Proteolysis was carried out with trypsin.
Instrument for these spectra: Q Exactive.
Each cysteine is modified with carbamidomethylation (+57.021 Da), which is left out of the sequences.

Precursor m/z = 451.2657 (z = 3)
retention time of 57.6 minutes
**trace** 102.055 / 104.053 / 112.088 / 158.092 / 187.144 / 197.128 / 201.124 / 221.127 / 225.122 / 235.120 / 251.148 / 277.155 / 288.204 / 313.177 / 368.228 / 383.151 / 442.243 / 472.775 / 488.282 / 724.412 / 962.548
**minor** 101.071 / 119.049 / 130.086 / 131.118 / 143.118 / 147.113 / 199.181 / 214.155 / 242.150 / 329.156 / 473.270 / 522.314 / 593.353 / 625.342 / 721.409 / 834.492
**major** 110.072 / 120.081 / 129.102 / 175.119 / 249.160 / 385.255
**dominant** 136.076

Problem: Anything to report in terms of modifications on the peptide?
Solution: Modifications to report: none.

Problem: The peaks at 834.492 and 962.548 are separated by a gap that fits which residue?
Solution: The two peaks differ by 128.056; this matches glutamine (Q), residue mass 128.059.

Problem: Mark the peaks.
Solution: y1 +R 175.119, y2 +L 288.204, y3 +P 385.255, y4 +H 522.314, y5 +A 593.353, y6 +Q 721.409, y7 +L 834.492, y8 +Q 962.548, b2 +YL 277.155, y1-17 158.092, y3-17 368.228, y8-17^2+ 473.270, a2 249.160, internal-IQ-28 214.155, internal-HP 235.120, internal-IQ 242.150, imm. Q 101.071, imm. H 110.072, imm. R-17 112.088, imm. Y 136.076

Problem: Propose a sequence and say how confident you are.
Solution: YLIQLQAHPLR
Conf.: 99%

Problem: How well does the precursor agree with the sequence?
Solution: The theoretical value, m/z 451.2663, yields a relative error of -1.4 ppm.

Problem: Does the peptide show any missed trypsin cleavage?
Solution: There are none.

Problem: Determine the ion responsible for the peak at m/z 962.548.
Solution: The ion y8 accounts for m/z 962.548: the last 8 residues (QLQAHPLR), charge 1+.